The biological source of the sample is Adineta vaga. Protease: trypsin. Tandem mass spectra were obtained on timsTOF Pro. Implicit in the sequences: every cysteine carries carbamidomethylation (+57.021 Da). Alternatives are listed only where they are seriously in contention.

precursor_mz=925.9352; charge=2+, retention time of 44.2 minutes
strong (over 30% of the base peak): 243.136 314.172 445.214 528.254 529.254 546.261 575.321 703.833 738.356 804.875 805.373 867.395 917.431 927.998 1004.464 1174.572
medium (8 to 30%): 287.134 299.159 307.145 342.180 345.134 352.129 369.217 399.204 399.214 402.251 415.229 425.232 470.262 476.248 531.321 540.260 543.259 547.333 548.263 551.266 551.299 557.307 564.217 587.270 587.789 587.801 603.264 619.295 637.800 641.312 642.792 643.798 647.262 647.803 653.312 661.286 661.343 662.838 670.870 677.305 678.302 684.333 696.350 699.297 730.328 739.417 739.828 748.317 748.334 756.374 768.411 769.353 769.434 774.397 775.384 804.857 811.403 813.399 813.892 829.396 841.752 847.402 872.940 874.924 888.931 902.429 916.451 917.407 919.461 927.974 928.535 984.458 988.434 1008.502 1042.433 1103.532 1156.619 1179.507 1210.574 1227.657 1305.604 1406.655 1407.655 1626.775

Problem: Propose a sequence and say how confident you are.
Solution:
- LEAMTMAVHEGNIFCK (confidence 0.99)

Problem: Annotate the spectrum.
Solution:
307.145	y2
738.356	y6
867.395	y7
1004.464	y8
1103.532	y9
1174.572	y10
587.789	y10++
1305.604	y11
653.312	y11++
1406.655	y12
703.833	y12++
769.353	y13++
804.875	y14++
243.136	b2
314.172	b3
445.214	b4
546.261	b5
677.305	b6
748.334	b7
847.402	b8
984.458	b9
642.792	b12++
543.259	y9-H2O++
528.254	b5-H2O
730.328	b7-H2O
829.396	b8-H2O
917.431	p-NH3++
805.373	y14++ isotope
1407.655	y12 isotope

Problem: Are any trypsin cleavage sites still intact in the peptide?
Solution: No missed sites.

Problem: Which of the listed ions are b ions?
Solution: b2, b3, b4, b5, b6, b7, b8, b9 and b12.

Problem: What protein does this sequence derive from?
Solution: LIM zinc-binding domain-containing protein (EDS130_LOCUS13310, A0A814SZD4, Adineta ricciae), residues 45 to 60; the same sequence is also encoded elsewhere (other genes: 1).